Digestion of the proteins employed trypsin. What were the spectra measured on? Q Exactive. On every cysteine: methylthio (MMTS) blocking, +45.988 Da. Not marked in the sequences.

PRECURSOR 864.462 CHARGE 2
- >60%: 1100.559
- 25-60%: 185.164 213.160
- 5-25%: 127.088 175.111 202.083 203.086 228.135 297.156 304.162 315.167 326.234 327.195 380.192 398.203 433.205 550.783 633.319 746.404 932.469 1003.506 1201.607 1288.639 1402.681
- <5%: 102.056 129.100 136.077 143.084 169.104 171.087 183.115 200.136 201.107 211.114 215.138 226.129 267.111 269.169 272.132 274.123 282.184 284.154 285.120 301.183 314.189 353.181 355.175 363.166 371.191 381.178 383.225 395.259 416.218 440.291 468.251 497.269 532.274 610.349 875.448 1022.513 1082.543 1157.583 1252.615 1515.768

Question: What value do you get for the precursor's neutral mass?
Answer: 1726.909 Da, the result of (m/z minus 1.00728) times 2.

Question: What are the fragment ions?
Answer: 304.162 y2 | 433.205 y3 | 532.274 y4 | 633.319 y5 | 746.404 y6 | 875.448 y7 | 932.469 y8 | 1003.506 y9 | 1100.559 y10 | 550.783 y10(2+) | 1201.607 y11 | 1288.639 y12 | 1402.681 y13 | 1515.768 y14 | 213.160 b2 | 440.291 b4 | 1082.543 y10-H2O | 185.164 a2 | 202.083 internal NS | 215.138 internal LT | 228.135 internal LN | 297.156 internal LNS-H2O | 315.167 internal LNS | 371.191 internal AGEL | 416.218 internal LNST | 102.056 Imm-E

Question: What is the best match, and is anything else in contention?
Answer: LVLNSTPAGELTVEER, probability 0.99

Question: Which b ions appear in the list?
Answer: b2 and b4.

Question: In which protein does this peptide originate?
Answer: 14-3-3 domain-containing protein (KY290_023561, A0ABQ7V7J8), residues 37 to 52; it is shared, with other genes numbering 1.

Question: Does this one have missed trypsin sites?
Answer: Zero.

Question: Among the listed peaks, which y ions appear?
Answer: y2, y3, y4, y5, y6, y7, y8, y9, y10, y11, y12, y13 and y14.